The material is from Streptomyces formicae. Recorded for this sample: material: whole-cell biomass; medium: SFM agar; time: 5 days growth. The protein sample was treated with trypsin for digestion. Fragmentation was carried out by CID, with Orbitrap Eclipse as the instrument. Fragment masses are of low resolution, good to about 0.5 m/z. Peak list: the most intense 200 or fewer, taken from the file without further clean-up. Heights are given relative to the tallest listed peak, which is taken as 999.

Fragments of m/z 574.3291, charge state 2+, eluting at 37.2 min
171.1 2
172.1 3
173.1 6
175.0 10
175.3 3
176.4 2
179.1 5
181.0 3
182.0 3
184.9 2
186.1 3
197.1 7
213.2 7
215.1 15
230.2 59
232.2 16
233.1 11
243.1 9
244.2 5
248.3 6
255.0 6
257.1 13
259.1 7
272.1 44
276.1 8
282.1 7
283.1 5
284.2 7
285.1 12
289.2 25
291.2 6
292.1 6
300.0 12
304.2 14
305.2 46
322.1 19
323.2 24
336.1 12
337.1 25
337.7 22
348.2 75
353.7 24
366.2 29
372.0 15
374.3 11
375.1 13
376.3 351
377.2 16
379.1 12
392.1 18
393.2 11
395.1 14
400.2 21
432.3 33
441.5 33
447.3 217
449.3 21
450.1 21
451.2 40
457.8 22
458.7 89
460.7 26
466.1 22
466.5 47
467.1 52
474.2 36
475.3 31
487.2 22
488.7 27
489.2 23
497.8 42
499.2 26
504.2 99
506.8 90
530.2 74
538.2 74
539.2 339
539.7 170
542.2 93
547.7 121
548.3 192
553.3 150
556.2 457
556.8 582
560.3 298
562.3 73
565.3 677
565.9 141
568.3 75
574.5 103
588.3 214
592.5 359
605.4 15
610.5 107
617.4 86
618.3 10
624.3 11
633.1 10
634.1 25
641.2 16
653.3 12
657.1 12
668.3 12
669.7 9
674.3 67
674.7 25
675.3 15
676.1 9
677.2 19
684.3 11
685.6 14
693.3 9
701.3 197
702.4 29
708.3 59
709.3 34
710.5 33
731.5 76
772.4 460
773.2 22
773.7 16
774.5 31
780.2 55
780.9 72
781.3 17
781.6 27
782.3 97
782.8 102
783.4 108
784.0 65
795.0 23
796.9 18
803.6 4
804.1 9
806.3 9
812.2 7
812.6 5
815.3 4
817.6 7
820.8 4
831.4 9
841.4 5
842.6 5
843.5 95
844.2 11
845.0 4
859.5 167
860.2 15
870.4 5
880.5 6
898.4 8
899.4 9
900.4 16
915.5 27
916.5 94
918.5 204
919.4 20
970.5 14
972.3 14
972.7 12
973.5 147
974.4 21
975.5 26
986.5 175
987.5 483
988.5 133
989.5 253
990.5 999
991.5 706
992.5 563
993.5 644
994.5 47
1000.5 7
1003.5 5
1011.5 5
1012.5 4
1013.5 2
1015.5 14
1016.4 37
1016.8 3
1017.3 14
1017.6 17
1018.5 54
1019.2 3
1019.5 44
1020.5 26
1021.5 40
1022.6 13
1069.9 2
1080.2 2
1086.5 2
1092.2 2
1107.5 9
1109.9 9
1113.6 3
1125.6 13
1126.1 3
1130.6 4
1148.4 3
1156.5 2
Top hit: (+304.21)-AALGGGQGGR
Estimated confidence: 0.99
Formula: C41[13C]7H83N15[15N]2O15
Calculated mass: 1146.6430 Da
Bond coverage: 9 of 9
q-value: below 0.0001
Organism: Streptomyces formicae
Neutral mass: 1146.644 Da
Residues whose order the peaks leave open: none
Peak assignments: 272.1 = y3-NH3 | 289.2 = y3 | 348.2 = a1 | 376.3 = b1 | 377.2 = b1 13C | 400.2 = y4-NH3 | 447.3 = b2 | 474.2 = y5 | 542.2 = b3-H2O | 560.3 = b3 | 565.3 = precursor-H2O 2+ | 588.3 = y7 | 617.4 = b4 | 618.3 = b4 13C | 674.3 = b5 | 701.3 = y8 | 702.4 = y8 13C | 731.5 = b6 | 772.4 = y9 | 773.2 = y9 13C | 859.5 = b7 | 916.5 = b8 | 973.5 = b9 | 974.4 = b9 13C